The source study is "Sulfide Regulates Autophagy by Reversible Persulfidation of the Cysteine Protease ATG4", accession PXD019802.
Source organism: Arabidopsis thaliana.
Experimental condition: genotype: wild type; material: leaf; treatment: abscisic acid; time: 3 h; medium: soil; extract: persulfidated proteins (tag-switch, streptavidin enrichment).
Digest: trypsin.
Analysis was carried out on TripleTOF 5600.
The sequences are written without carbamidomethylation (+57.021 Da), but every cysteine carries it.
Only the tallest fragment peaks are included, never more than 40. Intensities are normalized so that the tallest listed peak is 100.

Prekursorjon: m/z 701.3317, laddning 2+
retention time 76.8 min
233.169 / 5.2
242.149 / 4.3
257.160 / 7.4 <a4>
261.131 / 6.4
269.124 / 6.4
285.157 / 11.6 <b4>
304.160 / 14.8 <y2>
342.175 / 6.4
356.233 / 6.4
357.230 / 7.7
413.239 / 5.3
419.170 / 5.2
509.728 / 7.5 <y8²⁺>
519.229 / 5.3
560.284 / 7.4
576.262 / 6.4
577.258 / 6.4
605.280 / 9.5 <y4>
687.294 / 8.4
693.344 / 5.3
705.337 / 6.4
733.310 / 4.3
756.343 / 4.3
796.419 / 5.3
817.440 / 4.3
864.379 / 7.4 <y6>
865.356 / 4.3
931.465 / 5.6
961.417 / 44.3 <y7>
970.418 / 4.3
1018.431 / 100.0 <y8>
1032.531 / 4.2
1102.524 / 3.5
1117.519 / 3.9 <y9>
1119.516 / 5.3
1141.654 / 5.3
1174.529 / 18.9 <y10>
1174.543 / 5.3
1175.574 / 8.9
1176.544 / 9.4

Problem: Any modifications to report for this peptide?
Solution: Negative.

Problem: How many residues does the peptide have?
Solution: It has 13 residues.

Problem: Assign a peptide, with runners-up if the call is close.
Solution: GAVGVGPMQWDER
Certainty: firm, 99%
Other possibilities: none in contention